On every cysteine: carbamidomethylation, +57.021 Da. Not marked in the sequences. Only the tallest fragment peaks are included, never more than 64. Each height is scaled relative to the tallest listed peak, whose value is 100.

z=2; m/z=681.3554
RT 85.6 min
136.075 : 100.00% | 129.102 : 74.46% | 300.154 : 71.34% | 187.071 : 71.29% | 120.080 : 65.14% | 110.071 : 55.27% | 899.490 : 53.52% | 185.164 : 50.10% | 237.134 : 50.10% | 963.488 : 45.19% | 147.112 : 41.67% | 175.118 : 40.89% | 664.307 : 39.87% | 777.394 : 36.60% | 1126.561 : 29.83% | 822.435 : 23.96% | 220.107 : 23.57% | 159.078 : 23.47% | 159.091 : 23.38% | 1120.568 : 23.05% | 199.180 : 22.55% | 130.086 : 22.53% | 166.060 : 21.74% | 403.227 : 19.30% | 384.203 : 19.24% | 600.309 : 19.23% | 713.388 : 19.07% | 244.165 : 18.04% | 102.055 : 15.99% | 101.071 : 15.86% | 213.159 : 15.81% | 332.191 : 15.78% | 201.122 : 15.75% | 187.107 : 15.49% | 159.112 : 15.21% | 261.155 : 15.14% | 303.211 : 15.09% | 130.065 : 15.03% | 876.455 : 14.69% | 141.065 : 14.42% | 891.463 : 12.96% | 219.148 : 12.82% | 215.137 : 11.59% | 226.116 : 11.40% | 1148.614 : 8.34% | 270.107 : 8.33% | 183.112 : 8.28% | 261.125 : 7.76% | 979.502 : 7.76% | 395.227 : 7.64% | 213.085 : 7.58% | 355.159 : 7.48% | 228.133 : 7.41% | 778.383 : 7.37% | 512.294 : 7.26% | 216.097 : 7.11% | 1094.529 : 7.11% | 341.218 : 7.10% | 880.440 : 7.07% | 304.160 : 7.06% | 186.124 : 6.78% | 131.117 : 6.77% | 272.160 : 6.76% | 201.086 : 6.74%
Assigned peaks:
129.102 → y1-H2O
300.154 → b3
187.071 → b2
899.490 → y10-CH4SO
963.488 → y10
147.112 → y1
664.307 → y7
777.394 → y8
159.078 → a2
130.086 → y1-NH3
403.227 → y5
600.309 → y7-CH4SO
713.388 → y8-CH4SO
102.055 → immonium E
332.191 → y4
187.107 → y2-NH3
261.155 → y3
876.455 → y9
186.124 → y2-H2O
272.160 → a3
Peptide: GELVSVLNM(+15.99)AAGGK, 0.99
Modifications: oxidation on M9
Formula: C57H100N16O20S
Monoisotopic mass: 1360.7021 Da
Mass error: -4.3 ppm
Matched intensity: 42%
Cleavages seen: 10 of 13
From protein: Large ribosomal subunit protein uL10m (MEDL_53438, A0A8S3U6I3)
Precursor neutral mass: 1360.696 Da

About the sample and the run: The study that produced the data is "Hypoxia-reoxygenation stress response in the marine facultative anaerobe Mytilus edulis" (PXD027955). Source species: Mytilus edulis. The digestion used trypsin. Which instrument? Q Exactive.